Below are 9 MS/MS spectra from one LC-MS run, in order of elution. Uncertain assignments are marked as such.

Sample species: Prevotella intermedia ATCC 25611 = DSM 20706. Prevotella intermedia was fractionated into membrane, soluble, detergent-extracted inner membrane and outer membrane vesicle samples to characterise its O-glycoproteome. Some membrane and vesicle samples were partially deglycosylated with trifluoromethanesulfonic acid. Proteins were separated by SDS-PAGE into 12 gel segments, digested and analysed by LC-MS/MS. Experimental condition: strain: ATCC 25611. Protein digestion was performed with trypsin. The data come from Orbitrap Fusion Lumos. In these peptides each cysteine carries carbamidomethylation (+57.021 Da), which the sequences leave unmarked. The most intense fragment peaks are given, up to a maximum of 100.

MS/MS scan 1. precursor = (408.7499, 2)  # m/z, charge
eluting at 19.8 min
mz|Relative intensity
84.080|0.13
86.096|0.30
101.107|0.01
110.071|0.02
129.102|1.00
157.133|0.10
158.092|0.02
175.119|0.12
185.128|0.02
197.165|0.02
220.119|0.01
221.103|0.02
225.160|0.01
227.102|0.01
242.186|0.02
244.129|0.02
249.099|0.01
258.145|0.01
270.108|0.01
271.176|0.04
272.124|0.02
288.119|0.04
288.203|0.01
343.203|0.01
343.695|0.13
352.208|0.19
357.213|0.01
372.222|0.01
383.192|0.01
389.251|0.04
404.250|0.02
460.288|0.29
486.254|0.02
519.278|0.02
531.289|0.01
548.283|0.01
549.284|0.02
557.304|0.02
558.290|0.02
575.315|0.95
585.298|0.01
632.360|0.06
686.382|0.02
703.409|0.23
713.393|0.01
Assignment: IKDATLR 0.99
Calculated monoisotopic mass: 815.4865 Da
Explained intensity: 65%
Bonds covered: 6 of 6
Peak assignments: 175.119 (y_1), 288.203 (y_2), 389.251 (y_3), 460.288 (y_4), 575.315 (y_5), 703.409 (y_6), 352.208 (y_6^2), 242.186 (b_2), 357.213 (b_3), 158.092 (y_1-17), 271.176 (y_2-17), 372.222 (y_3-17), 557.304 (y_5-18), 558.290 (y_5-17), 686.382 (y_6-17), 343.203 (y_6-18^2), 343.695 (y_6-17^2), 225.160 (b_2-17), 244.129 (internal KD), 270.108 (internal DAT-18), 288.119 (internal DAT), 84.080 (imm(K-17)), 86.096 (imm(L/I)), 101.107 (imm(K))

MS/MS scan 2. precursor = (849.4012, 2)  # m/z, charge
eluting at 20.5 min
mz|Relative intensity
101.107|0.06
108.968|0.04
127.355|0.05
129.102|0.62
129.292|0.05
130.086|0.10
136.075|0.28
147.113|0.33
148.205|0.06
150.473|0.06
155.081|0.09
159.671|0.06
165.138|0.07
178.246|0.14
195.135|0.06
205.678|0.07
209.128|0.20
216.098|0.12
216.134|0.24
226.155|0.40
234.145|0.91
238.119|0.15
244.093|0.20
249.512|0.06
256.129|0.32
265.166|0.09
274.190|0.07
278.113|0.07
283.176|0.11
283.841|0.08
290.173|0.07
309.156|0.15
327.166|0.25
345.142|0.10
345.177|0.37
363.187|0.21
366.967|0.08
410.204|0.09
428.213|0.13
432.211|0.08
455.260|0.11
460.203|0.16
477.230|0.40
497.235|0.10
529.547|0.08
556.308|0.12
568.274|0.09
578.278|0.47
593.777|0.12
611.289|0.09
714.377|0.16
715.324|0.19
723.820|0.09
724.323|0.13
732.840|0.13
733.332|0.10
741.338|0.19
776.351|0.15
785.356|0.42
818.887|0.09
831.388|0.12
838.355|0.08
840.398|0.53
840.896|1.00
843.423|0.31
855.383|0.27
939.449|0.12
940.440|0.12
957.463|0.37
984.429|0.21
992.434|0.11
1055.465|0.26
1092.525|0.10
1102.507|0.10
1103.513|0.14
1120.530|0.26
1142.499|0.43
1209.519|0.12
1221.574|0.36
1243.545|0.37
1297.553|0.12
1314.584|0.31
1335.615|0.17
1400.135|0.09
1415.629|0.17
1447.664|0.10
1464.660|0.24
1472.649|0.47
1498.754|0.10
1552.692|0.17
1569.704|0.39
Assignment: KPGTATSAENYTNESK 0.99
Calculated monoisotopic mass: 1696.7904 Da
Explained intensity: 82%
Bonds covered: 15 of 15
Peak assignments: 147.113 (y_1), 234.145 (y_2), 363.187 (y_3), 477.230 (y_4), 578.278 (y_5), 741.338 (y_6), 855.383 (y_7), 984.429 (y_8), 1055.465 (y_9), 1142.499 (y_10), 1243.545 (y_11), 1314.584 (y_12), 1415.629 (y_13), 1472.649 (y_14), 1569.704 (y_15), 785.356 (y_15^2), 226.155 (b_2), 283.176 (b_3), 455.260 (b_5), 556.308 (b_6), 714.377 (b_8), 843.423 (b_9), 957.463 (b_10), 1120.530 (b_11), 1221.574 (b_12), 611.289 (b_12^2), 1335.615 (b_13), 1464.660 (b_14), 732.840 (b_14^2), 776.351 (b_15^2), 129.102 (y_1-18), 130.086 (y_1-17), 216.134 (y_2-18), 345.177 (y_3-18), 460.203 (y_4-17), 838.355 (y_7-17), 1297.553 (y_12-17), 209.128 (b_2-17), 265.166 (b_3-18), 939.449 (b_10-18), 940.440 (b_10-17), 1102.507 (b_11-18), 101.107 (a_1), 1092.525 (a_11), 840.398 (prec-18^2), 840.896 (prec-17^2), 155.081 (internal PG), 216.098 (internal TN), 238.119 (internal PGT-18), 244.093 (internal EN), 256.129 (internal PGT), 278.113 (internal NY), 327.166 (internal PGTA), 345.142 (internal TNE), 428.213 (internal PGTAT), 136.075 (imm(Y)), 1103.513 (b_11-18 iso1)

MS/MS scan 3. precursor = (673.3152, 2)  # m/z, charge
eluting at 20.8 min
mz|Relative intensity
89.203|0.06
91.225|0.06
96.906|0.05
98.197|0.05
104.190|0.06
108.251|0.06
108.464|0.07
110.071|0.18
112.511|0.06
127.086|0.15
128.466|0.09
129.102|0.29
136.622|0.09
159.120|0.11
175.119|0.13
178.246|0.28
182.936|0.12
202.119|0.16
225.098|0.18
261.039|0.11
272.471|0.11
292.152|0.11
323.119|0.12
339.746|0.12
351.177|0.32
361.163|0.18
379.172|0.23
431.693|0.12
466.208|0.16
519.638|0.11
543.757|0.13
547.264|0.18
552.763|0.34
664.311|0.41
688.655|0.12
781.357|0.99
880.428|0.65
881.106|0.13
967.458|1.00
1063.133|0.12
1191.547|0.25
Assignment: GPSHSVGGGSFGGSR 0.90
Calculated monoisotopic mass: 1344.6171 Da
Explained intensity: 66%
Bonds covered: 6 of 14
Peak assignments: 175.119 (y_1), 781.357 (y_9), 880.428 (y_10), 967.458 (y_11), 552.763 (y_12^2), 1191.547 (y_13), 379.172 (b_4), 466.208 (b_5), 543.757 (y_12-18^2), 361.163 (b_4-18), 547.264 (b_6-18), 127.086 (a_2), 351.177 (a_4), 664.311 (prec-18^2), 225.098 (internal SH), 110.071 (imm(H))

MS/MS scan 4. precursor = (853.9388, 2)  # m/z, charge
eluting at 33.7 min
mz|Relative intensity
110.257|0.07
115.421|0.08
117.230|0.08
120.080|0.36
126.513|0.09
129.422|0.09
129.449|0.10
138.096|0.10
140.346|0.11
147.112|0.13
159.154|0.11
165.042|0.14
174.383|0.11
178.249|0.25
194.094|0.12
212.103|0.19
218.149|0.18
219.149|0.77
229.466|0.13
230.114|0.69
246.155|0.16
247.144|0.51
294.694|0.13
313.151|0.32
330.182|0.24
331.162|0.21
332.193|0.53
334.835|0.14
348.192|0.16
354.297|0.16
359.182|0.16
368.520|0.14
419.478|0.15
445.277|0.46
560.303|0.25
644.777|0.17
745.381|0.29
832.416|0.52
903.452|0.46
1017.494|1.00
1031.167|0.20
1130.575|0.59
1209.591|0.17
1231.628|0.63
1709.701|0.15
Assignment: FVTQTINASNADINAK 0.99
Calculated monoisotopic mass: 1705.8635 Da
Explained intensity: 72%
Bonds covered: 13 of 15
Peak assignments: 147.112 (y_1), 218.149 (y_2), 332.193 (y_3), 445.277 (y_4), 560.303 (y_5), 745.381 (y_7), 832.416 (y_8), 903.452 (y_9), 1017.494 (y_10), 1130.575 (y_11), 1231.628 (y_12), 247.144 (b_2), 348.192 (b_3), 330.182 (b_3-18), 219.149 (a_2), 212.103 (internal TQ-18), 230.114 (internal TQ), 313.151 (internal TQT-18), 331.162 (internal TQT), 120.080 (imm(F))

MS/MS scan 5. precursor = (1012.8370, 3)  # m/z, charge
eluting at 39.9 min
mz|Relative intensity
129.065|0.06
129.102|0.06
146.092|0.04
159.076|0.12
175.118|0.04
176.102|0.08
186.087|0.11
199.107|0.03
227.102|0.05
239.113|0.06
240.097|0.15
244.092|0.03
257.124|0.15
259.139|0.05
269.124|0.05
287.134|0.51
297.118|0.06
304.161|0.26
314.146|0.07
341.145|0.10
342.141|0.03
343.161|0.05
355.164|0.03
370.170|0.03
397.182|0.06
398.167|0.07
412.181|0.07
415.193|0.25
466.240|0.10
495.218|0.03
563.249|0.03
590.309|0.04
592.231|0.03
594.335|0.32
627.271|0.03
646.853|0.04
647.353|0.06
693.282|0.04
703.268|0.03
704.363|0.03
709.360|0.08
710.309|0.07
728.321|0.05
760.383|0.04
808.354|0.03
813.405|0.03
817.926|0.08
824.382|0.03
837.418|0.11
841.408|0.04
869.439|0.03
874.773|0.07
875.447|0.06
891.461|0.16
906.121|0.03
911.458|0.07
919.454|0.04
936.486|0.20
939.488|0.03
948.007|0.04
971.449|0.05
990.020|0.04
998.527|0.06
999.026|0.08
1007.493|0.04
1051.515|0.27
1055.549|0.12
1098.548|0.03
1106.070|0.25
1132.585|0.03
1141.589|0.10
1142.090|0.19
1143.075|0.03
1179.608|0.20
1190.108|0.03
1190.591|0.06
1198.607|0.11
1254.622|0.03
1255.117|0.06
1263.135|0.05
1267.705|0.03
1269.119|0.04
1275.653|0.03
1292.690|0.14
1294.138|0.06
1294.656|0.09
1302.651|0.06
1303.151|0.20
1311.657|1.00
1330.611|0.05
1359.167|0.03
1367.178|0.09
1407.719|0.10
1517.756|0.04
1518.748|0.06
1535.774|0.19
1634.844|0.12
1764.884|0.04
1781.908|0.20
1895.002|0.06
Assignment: TGQQPENATNTIFVQDIKDVQDKYQR 0.99
Calculated monoisotopic mass: 3035.4948 Da
Explained intensity: 78%
Bonds covered: 23 of 25
Peak assignments: 175.118 (y_1), 466.240 (y_3), 594.335 (y_4), 709.360 (y_5), 837.418 (y_6), 936.486 (y_7), 1051.515 (y_8), 1179.608 (y_9), 590.309 (y_9^2), 1292.690 (y_10), 646.853 (y_10^2), 1407.719 (y_11), 704.363 (y_11^2), 1535.774 (y_12), 1634.844 (y_13), 817.926 (y_13^2), 1781.908 (y_14), 891.461 (y_14^2), 1895.002 (y_15), 948.007 (y_15^2), 998.527 (y_16^2), 1055.549 (y_17^2), 1106.070 (y_18^2), 1141.589 (y_19^2), 1198.607 (y_20^2), 1263.135 (y_21^2), 1311.657 (y_22^2), 159.076 (b_2), 287.134 (b_3), 415.193 (b_4), 919.454 (y_7-17), 1517.756 (y_12-18), 1518.748 (y_12-17), 1764.884 (y_14-17), 939.488 (y_15-17^2), 990.020 (y_16-17^2), 1132.585 (y_19-18^2), 1190.108 (y_20-17^2), 1254.622 (y_21-17^2), 1302.651 (y_22-18^2), 1303.151 (y_22-17^2), 1367.178 (y_23-17^2), 269.124 (b_3-18), 397.182 (b_4-18), 398.167 (b_4-17), 495.218 (b_5-17), 808.354 (b_8-18), 259.139 (a_3), 186.087 (internal GQ), 199.107 (internal PE-28), 227.102 (internal PE), 244.092 (internal EN), 257.124 (internal QQ), 314.146 (internal GQQ), 341.145 (internal PEN), 343.161 (internal VQD), 412.181 (internal PENA), 627.271 (internal PENATN), 647.353 (y_10^2 iso1), 999.026 (y_16^2 iso1), 1142.090 (y_19^2 iso1), 1255.117 (y_21-17^2 iso1)

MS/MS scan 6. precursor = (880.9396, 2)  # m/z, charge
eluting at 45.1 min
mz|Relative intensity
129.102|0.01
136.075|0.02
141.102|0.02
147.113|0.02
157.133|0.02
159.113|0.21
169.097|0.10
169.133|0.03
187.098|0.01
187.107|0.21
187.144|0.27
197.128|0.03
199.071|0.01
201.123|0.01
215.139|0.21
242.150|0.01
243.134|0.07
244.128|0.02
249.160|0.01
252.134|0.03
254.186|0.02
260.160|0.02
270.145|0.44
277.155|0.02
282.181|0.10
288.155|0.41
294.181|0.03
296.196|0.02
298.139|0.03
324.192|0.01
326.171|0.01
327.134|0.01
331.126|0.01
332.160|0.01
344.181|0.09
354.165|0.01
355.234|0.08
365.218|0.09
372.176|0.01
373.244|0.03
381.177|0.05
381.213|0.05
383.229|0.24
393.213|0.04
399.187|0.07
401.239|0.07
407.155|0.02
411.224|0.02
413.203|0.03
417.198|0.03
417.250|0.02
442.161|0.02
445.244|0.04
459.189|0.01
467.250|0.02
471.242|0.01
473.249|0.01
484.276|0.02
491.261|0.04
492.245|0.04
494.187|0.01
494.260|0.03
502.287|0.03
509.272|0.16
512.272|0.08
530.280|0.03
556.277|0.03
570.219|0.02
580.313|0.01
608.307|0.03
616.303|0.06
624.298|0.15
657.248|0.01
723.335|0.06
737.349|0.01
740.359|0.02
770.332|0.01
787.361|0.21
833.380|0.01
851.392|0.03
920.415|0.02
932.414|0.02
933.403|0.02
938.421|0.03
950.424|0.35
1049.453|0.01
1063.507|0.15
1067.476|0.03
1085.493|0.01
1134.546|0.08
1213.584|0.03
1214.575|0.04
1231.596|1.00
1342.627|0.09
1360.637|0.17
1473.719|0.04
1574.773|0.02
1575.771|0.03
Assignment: SVTIEPAIYYDQSFK 0.99
Calculated monoisotopic mass: 1759.8669 Da
Explained intensity: 85%
Bonds covered: 13 of 14
Peak assignments: 147.113 (y_1), 294.181 (y_2), 381.213 (y_3), 509.272 (y_4), 624.298 (y_5), 787.361 (y_6), 950.424 (y_7), 1063.507 (y_8), 1134.546 (y_9), 1231.596 (y_10), 616.303 (y_10^2), 1360.637 (y_11), 1473.719 (y_12), 1574.773 (y_13), 187.107 (b_2), 288.155 (b_3), 401.239 (b_4), 530.280 (b_5), 129.102 (y_1-18), 277.155 (y_2-17), 491.261 (y_4-18), 492.245 (y_4-17), 770.332 (y_6-17), 932.414 (y_7-18), 933.403 (y_7-17), 1213.584 (y_10-18), 1214.575 (y_10-17), 1342.627 (y_11-18), 169.097 (b_2-18), 270.145 (b_3-18), 383.229 (b_4-18), 512.272 (b_5-18), 159.113 (a_2), 260.160 (a_3), 373.244 (a_4), 502.287 (a_5), 187.144 (internal TI-28), 197.128 (internal TI-18), 201.123 (internal VT), 215.139 (internal TI), 243.134 (internal IE), 282.181 (internal PAI), 298.139 (internal EPA), 326.171 (internal TIE-18), 327.134 (internal YY), 331.126 (internal DQS), 344.181 (internal TIE), 407.155 (internal YDQ), 411.224 (internal IEPA), 442.161 (internal YYD), 445.244 (internal PAIY), 494.187 (internal YDQS), 570.219 (internal YYDQ), 608.307 (internal PAIYY), 723.335 (internal PAIYYD), 136.075 (imm(Y)), 1575.771 (y_13 iso1)

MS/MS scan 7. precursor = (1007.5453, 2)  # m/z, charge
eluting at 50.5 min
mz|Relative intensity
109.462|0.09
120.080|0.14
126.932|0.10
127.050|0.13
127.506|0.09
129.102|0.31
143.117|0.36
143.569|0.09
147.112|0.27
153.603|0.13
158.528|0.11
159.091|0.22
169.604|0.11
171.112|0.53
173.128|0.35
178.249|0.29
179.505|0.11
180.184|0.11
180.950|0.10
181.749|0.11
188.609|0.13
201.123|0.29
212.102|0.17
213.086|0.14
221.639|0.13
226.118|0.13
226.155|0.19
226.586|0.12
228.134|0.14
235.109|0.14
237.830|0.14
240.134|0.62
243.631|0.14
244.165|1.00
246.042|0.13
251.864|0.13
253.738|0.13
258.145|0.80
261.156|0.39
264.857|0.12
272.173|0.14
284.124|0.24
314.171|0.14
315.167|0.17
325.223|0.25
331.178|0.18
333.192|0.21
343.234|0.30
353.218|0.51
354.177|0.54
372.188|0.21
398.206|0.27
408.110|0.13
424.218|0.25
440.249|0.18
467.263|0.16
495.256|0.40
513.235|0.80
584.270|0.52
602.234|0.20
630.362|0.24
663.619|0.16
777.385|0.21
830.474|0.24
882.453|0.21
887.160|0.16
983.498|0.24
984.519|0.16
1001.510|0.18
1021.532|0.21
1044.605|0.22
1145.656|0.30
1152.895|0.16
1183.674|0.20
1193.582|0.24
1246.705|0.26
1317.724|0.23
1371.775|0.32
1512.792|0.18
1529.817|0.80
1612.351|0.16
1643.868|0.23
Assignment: GISINPDATTTITVTWVPK 0.99
Calculated monoisotopic mass: 2013.0783 Da
Explained intensity: 43%
Bonds covered: 13 of 18
Peak assignments: 147.112 (y_1), 244.165 (y_2), 343.234 (y_3), 630.362 (y_5), 830.474 (y_7), 1044.605 (y_9), 1145.656 (y_10), 1246.705 (y_11), 1317.724 (y_12), 1529.817 (y_14), 1643.868 (y_15), 171.112 (b_2), 258.145 (b_3), 129.102 (y_1-18), 226.155 (y_2-18), 325.223 (y_3-18), 1512.792 (y_14-17), 240.134 (b_3-18), 353.218 (b_4-18), 467.263 (b_5-18), 143.117 (a_2), 284.124 (internal PDA), 315.167 (internal SIN), 159.091 (imm(W))

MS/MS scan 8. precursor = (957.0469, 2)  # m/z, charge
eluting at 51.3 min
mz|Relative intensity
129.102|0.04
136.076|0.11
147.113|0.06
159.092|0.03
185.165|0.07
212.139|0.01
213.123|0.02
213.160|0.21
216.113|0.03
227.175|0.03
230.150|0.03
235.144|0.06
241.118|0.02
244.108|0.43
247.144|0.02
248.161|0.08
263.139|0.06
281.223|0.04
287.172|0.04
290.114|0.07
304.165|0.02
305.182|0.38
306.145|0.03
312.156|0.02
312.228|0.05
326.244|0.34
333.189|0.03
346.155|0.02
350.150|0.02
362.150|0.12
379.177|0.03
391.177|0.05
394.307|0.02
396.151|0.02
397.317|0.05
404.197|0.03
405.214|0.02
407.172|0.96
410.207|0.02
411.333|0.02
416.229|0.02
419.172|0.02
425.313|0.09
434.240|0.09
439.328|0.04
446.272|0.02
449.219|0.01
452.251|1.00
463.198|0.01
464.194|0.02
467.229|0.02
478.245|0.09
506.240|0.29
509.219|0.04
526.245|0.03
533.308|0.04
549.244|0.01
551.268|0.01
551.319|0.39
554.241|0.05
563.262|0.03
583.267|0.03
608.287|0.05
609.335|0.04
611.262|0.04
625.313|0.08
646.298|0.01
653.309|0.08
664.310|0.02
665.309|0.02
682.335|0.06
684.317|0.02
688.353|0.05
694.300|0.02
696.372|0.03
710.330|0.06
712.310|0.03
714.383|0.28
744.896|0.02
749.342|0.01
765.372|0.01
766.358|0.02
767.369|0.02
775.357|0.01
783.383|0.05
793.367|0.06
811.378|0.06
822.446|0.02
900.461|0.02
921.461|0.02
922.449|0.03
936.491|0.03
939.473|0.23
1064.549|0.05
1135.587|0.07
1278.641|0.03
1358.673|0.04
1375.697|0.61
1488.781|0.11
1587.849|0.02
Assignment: VLLILPEAQNNVYLSAR 0.90
Calculated monoisotopic mass: 1912.0782 Da
Explained intensity: 13%
Bonds covered: 10 of 16
Peak assignments: 333.189 (y_3), 446.272 (y_4), 609.335 (y_5), 822.446 (y_7), 936.491 (y_8), 1064.549 (y_9), 1135.587 (y_10), 1587.849 (y_14), 213.160 (b_2), 326.244 (b_3), 439.328 (b_4), 185.165 (a_2), 411.333 (a_4), 136.076 (imm(Y))

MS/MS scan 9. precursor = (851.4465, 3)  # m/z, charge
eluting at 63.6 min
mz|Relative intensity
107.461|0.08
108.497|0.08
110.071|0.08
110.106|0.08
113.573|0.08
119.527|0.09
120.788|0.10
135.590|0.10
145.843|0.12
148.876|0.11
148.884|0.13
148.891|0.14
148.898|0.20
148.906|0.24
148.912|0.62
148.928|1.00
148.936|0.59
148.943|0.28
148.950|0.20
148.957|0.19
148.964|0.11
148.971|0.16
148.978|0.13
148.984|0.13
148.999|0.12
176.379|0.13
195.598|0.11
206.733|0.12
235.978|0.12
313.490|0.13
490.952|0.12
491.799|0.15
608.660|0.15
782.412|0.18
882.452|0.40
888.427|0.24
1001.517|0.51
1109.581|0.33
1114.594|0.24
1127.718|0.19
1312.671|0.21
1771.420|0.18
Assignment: KSLSELDDLLESLNLTFGTDITK 0.60
Peak assignments: 882.452 (y_8), 1109.581 (y_10), 888.427 (b_8), 1001.517 (b_9), 1114.594 (b_10)